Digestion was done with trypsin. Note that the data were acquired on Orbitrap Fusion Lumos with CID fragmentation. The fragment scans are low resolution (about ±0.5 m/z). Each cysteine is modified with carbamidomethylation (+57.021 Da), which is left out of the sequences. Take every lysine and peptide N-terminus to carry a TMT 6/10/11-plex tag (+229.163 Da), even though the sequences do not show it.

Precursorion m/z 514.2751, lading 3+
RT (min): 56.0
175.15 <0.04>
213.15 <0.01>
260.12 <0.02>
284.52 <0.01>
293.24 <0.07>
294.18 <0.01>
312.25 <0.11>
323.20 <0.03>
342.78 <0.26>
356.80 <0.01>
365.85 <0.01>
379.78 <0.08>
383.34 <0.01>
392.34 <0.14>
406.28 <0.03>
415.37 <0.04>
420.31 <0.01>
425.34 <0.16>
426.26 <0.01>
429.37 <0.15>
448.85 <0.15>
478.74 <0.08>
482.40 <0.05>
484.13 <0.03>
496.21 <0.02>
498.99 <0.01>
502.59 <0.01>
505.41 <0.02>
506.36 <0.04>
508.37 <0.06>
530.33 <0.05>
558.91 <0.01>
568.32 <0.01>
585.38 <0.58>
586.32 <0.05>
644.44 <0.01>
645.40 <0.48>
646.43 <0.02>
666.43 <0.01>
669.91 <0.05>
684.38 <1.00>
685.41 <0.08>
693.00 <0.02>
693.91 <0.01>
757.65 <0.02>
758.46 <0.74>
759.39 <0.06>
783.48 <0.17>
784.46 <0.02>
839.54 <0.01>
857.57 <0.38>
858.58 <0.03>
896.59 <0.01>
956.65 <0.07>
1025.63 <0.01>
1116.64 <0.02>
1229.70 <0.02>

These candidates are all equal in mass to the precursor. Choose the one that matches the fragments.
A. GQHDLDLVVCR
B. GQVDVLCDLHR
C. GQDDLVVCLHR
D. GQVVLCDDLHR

The answer is C, GQDDLVVCLHR. Matching b and y ions: 4 for A, 7 for B, 21 for C and 7 for D.

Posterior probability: 0.99
Peak identities: y1 = 175.15, y4^2+ = 293.24, y2 = 312.25, b4^2+ = 323.20, y5^2+ = 342.78, b5^2+ = 379.78, y6^2+ = 392.34, b2 = 415.37, y3 = 425.34, y3 iso1 = 426.26, b6^2+ = 429.37, y7^2+ = 448.85, b7^2+ = 478.74, y8^2+ = 506.36, precursor-H2O^3+ = 508.37, b3 = 530.33, y4 = 585.38, y4 iso1 = 586.32, b4 = 645.40, b4 iso1 = 646.43, y5 = 684.38, y5 iso1 = 685.41, b5 = 758.46, b5 iso1 = 759.39, y6 = 783.48, y6 iso1 = 784.46, b6 = 857.57, b6 iso1 = 858.58, y7 = 896.59, b7 = 956.65, b8 = 1116.64, b9 = 1229.70